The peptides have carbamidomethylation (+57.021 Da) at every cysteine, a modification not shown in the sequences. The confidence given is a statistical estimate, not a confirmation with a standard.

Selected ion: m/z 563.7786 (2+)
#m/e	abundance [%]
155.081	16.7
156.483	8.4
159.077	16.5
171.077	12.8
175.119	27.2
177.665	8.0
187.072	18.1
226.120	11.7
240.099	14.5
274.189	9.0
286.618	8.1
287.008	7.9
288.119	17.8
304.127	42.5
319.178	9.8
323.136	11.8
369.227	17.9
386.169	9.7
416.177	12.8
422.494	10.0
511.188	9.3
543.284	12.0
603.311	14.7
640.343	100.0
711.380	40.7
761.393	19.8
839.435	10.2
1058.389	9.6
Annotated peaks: 175.119 [y1], 369.227 [y3], 543.284 [y5], 640.343 [y6], 711.380 [y7], 839.435 [y8], 159.077 [b2], 288.119 [b3], 416.177 [b4], 187.072 [internal GE], 386.169 [internal GEQA]
Assignment: TGEQAPSSPPR
Conf.: 99%
Competing matches: none in contention
Calculated monoisotopic mass: 1125.5415 Da
Intensity explained: 56%
Bond coverage: 7 of 10
Source protein: Receptor-type tyrosine-protein phosphatase F (PTPRF, A7MBJ4)
Position in protein: 408-418
Species: Bos taurus
Observed mass: 1125.543 Da
Residues the ladder does not order: T1-G2

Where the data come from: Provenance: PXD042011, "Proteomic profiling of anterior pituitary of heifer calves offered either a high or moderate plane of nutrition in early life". Organism of origin: Bos taurus. The proteins had been digested by trypsin. Instrument: Q Exactive HF (fragmentation by HCD).